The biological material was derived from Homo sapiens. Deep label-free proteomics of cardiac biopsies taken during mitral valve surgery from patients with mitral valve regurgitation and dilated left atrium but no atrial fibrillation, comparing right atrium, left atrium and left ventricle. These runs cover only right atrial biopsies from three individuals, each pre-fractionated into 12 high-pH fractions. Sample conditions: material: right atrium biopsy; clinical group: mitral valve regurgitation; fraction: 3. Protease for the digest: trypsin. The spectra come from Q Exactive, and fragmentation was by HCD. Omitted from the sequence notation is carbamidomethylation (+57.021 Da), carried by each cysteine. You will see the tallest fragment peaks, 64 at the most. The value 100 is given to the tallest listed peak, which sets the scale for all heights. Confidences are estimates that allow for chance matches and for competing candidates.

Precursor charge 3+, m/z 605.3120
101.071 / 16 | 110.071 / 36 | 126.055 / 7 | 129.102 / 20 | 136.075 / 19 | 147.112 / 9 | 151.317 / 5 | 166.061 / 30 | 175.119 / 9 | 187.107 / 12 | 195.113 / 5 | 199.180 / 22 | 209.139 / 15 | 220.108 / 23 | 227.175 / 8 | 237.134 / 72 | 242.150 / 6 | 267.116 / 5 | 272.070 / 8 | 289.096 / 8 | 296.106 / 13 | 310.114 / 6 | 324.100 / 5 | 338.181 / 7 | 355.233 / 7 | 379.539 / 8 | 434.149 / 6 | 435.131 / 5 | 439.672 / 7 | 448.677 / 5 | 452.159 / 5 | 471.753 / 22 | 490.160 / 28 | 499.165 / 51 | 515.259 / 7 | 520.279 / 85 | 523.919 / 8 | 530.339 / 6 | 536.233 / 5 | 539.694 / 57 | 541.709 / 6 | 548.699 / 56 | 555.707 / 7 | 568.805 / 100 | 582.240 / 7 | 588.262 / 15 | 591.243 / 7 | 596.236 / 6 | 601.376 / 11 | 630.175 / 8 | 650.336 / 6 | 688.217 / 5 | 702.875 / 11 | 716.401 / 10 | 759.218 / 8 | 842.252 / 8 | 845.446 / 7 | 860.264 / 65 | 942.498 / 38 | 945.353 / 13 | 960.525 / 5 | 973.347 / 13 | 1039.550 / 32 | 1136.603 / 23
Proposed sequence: LLQCYPPPEDAAVKGR (99%)
Molecular formula: C80H128N22O24S
Calculated mass: 1812.9193 Da
Precursor error: -2.8 ppm
Measured neutral mass: 1812.914 Da
Ions assigned:
101.071 / 16 imm(Q) | 110.071 / 36 unknown | 126.055 / 7 unknown | 129.102 / 20 unknown | 136.075 / 19 imm(Y) | 147.112 / 9 unknown | 151.317 / 5 unknown | 166.061 / 30 unknown | 175.119 / 9 y1 | 187.107 / 12 unknown | 195.113 / 5 unknown | 199.180 / 22 a2 | 209.139 / 15 unknown | 220.108 / 23 unknown | 227.175 / 8 b2 | 237.134 / 72 unknown | 242.150 / 6 internal AAV | 267.116 / 5 unknown | 272.070 / 8 unknown | 289.096 / 8 unknown | 296.106 / 13 unknown | 310.114 / 6 unknown | 324.100 / 5 unknown | 338.181 / 7 unknown | 355.233 / 7 b3 | 379.539 / 8 unknown | 434.149 / 6 unknown | 435.131 / 5 unknown | 439.672 / 7 unknown | 448.677 / 5 unknown | 452.159 / 5 internal QCY | 471.753 / 22 y9(2+) | 490.160 / 28 unknown | 499.165 / 51 unknown | 515.259 / 7 b4 | 520.279 / 85 y10(2+) | 523.919 / 8 unknown | 530.339 / 6 y5 | 536.233 / 5 internal PPPED | 539.694 / 57 unknown | 541.709 / 6 unknown | 548.699 / 56 unknown | 555.707 / 7 unknown | 568.805 / 100 y11(2+) | 582.240 / 7 unknown | 588.262 / 15 unknown | 591.243 / 7 unknown | 596.236 / 6 unknown | 601.376 / 11 y6 | 630.175 / 8 unknown | 650.336 / 6 y12(2+) | 688.217 / 5 unknown | 702.875 / 11 unknown | 716.401 / 10 y7 | 759.218 / 8 unknown | 842.252 / 8 unknown | 845.446 / 7 y8 | 860.264 / 65 unknown | 942.498 / 38 y9 | 945.353 / 13 unknown | 960.525 / 5 unknown | 973.347 / 13 unknown | 1039.550 / 32 y10 | 1136.603 / 23 y11